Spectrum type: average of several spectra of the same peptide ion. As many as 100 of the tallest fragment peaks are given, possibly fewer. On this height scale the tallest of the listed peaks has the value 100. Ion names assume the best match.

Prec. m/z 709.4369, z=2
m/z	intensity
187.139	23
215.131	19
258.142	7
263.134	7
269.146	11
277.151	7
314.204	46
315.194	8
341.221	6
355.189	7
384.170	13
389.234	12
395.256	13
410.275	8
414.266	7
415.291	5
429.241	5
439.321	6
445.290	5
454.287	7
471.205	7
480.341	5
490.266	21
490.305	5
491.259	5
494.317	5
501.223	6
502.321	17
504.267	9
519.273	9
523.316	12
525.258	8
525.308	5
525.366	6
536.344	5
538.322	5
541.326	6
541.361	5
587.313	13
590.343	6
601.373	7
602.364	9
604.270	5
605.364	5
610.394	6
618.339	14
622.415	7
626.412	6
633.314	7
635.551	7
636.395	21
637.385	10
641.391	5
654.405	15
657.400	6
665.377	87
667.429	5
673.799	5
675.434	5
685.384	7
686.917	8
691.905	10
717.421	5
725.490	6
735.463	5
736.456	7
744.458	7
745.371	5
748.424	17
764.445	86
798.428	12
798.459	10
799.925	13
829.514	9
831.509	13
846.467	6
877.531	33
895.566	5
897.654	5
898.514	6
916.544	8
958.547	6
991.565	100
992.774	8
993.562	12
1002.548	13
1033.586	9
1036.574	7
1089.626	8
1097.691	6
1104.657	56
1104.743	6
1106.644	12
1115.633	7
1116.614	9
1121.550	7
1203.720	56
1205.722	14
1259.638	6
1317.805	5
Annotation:
y3 +LEK 389.23
y4 +L 502.32
y5 +Y 665.38
y6 +V 764.45
y7 +L 877.53
y8 +N 991.57
y9 +L 1104.66
y10 +V 1203.72
y10^2 602.36
b2 +TI 215.13
b3 +V 314.20
b5 +LN 541.33
b6 +L 654.41
b8 +VY 916.54
y2-18 258.14
b5-18 523.32
b6-18 636.40
b6-17 637.39
b7-18 735.46
b7-17 736.46
b8-18 898.51
a2 187.14
a6 626.41
internal-VY 263.13
internal-YL 277.15
internal-NLVY 490.27
internal-YLLE 519.27
Possible identities:
1) TIVLNLVYLLEK [0.99]
Modifications: none
Elemental formula: C68H116N14O18
Theoretical neutral mass: 1416.8592 Da
Intensity explained: 56%
Cleavages seen: 8 of 11
Residues whose order the peaks leave open: T1-I2, L10-K12

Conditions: This sample is of Zea mays origin. MS2 fragmentation method: CID.